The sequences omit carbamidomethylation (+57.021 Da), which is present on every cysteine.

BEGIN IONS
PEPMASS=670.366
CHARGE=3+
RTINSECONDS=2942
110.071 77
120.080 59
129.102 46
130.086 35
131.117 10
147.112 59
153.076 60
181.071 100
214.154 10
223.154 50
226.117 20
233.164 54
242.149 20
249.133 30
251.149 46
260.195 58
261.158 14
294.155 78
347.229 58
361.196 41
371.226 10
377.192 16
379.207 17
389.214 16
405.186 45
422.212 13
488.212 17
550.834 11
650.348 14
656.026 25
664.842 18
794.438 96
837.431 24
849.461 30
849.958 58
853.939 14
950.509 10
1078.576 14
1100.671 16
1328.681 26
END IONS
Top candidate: [Carbamyl]-HIQPGAFDTLDRLLELK [good]
PTMs: carbamylation on the N-terminus | Molecular formula: C90H145N25O27 | Monoisotopic mass: 2008.0742 Da | Explained intensity: 65% | Organism: Homo sapiens | Stretches of unproven order: P4-D8, T9-E15
Fragment ions: y1 +K = 147.11, y2 +L = 260.20, y9 = 1100.67, y9(2+) = 550.83, y14(2+) = 794.44, b1 +[Carbamyl]-H = 181.07, b2 +I = 294.16, b3 +Q = 422.21, y1-H2O = 129.10, y1-NH3 = 130.09, y3-H2O = 371.23, y15-H2O(2+) = 849.46, y15-NH3(2+) = 849.96, b3-NH3 = 405.19, a1 = 153.08, internal-IQ-CO = 214.15, internal-QP = 226.12, internal-IQ = 242.15, internal-PGAFD = 488.21, immonium H = 110.07, immonium F = 120.08

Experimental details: In terms of species, the sample is from Homo sapiens. The sample: material: urine; clinical group: healthy; extract: protein fraction (ultrafiltration retentate, digested); fraction: fraction 6; method: LC-MS/MS, Q Exactive. Fragment ions were generated by HCD.